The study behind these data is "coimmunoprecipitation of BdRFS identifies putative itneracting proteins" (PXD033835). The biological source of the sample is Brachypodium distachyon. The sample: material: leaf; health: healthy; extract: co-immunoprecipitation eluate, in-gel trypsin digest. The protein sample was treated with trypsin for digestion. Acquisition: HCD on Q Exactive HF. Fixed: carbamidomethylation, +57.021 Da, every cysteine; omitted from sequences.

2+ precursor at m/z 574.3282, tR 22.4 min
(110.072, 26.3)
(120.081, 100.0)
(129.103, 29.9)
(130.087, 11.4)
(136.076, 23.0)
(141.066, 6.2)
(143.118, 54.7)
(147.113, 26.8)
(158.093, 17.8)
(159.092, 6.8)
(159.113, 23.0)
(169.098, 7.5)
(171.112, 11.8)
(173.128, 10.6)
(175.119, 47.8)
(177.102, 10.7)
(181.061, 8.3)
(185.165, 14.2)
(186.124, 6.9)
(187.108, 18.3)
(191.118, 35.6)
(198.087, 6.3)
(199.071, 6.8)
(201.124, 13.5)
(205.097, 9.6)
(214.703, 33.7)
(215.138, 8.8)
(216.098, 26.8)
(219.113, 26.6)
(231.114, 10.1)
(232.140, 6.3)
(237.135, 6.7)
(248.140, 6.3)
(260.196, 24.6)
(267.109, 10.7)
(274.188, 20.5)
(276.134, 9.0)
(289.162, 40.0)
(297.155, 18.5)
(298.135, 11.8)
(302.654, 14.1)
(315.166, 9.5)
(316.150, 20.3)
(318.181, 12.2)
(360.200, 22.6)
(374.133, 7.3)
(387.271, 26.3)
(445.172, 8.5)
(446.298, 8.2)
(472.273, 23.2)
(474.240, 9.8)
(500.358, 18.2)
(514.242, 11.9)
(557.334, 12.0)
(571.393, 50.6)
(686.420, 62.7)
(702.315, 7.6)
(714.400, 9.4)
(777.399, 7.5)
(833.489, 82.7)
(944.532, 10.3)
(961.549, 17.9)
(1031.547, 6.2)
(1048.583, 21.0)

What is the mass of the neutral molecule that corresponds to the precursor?
M = (m/z − 1.00728) × 2 = 1146.642 Da.

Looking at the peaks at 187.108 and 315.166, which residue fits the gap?
The gap amounts to 128.058; the matching residue is glutamine (Q) at residue mass 128.059.

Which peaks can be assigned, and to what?
175.119 [y1] | 274.188 [y2] | 387.271 [y3] | 500.358 [y4] | 571.393 [y5] | 686.420 [y6] | 833.489 [y7] | 961.549 [y8] | 1048.583 [y9] | 187.108 [b2] | 315.166 [b3] | 158.093 [y1-17] | 472.273 [y8-18^2+] | 1031.547 [y9-17] | 169.098 [b2-18] | 297.155 [b3-18] | 159.113 [a2] | 198.087 [int SQ-18] | 216.098 [int SQ] | 248.140 [int QF-28] | 276.134 [int QF] | 120.081 [Imm-F]

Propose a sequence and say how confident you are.
VSQFDALIVR (0.99)

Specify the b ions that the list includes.
b2 and b3.

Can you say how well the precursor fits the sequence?
With a calculated m/z of 574.3271, the error comes to +1.9 ppm.

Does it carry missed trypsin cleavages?
None were missed.